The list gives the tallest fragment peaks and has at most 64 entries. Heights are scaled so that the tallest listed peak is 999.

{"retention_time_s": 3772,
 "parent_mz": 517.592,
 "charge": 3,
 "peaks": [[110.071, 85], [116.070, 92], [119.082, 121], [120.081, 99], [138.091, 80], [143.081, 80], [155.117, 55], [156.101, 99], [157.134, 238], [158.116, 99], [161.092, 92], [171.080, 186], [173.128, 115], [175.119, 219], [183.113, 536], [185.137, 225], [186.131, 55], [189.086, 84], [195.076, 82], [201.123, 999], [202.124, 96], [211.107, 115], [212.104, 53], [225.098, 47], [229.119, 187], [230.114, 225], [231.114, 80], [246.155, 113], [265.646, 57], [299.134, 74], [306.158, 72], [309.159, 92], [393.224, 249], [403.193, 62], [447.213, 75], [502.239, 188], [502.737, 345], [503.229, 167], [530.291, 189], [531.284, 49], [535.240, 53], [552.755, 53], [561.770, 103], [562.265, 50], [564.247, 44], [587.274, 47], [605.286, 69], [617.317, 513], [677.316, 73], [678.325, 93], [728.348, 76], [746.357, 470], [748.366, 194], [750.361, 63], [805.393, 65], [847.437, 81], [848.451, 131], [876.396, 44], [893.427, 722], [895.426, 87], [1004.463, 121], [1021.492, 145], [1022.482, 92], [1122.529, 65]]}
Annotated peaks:
175.12: y1 +R
246.16: y2 +A
393.22: y3 +F
265.65: y4++ +H
617.32: y5 +S
309.16: y5++
746.36: y6 +E
893.43: y7 +F
447.21: y7++
1122.53: y9 +TQ
561.77: y9++
605.29: y10++ +S
229.12: b2 +EV
530.29: b5 +LST
1021.49: b9
728.35: y6-H2O
876.40: y7-NH3
502.24: y8-H2O++
502.74: y8-NH3++
552.76: y9-H2O++
211.11: b2-H2O
1004.46: b9-NH3
201.12: a2
161.09: internal-ST-CO
189.09: internal-ST
212.10: internal-TQ-H2O
225.10: internal-SH
230.11: internal-TQ
110.07: imm(H)
120.08: imm(F)
202.12: a2 isotope
Candidate peptides:
1) EVLSTQFESHFAR, 0.99
Elemental formula: C69H103N19O22 | Calculated mass: 1549.7525 Da | Share of listed intensity explained: 62% | Backbone bonds with an ion: 11 of 12 | Protein match: Aminopeptidase (pepN, A0A0H2ZN13) | Residues the ladder does not order: E1-V2

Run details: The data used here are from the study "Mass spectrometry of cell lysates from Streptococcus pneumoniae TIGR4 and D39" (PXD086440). The study covers Streptococcus pneumoniae TIGR4 and Streptococcus pneumoniae D39. The sample: strain: D39; genotype: wild type; material: cell lysate; extract: size-exclusion fractions 4-5, >10 kDa, SDS-PAGE band. The digest was prepared with trypsin. Spectra were acquired on Q Exactive HF.